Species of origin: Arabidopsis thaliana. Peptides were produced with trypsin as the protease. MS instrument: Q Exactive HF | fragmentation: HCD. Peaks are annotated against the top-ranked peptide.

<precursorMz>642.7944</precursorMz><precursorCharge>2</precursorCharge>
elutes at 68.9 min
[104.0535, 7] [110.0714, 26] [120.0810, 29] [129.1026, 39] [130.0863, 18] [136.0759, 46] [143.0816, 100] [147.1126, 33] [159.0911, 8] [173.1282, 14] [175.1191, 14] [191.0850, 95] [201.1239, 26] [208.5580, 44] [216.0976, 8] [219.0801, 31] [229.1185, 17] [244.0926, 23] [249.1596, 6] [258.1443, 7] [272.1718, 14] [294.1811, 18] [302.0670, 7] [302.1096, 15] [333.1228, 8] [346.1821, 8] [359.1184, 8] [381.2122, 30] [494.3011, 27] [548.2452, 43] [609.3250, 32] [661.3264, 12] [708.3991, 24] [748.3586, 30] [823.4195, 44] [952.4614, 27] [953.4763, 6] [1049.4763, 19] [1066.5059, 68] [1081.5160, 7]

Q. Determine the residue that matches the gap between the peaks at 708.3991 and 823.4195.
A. The gap is 115.0204, which matches aspartate (D), residue mass 115.0269.

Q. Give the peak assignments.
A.
y1	147.1126
y2	294.1811
y3	381.2122
y4	494.3011
y5	609.3250
y6	708.3991
y7	823.4195
y8	952.4614
y9	1066.5059
b2	219.0801
b3	333.1228
y1-H2O	129.1026
y1-NH3	130.0863
y9-NH3	1049.4763
a2	191.0850
int(LS-CO)	173.1282
int(LS)	201.1239
int(NE-CO)	216.0976
int(DL)	229.1185
int(NE)	244.0926
int(NED)	359.1184
imm(M)	104.0535
imm(F)	120.0810

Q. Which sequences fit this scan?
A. SMNEDVDLSFK
Confidence: 0.99

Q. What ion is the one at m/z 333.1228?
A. The peak at m/z 333.1228 belongs to b3, i.e. the first 3 residues (SMN), charge 1+.

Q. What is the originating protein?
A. ATP-dependent Clp protease ATP-binding subunit CLPT1, chloroplastic (CLPT1, Q93WL3), residues 224 to 234; number of other genes with the same peptide: 2.

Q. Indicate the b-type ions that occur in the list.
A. b2 and b3.

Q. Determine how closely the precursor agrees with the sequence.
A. The calculated m/z comes out at 642.7925, for an error of +3.0 ppm.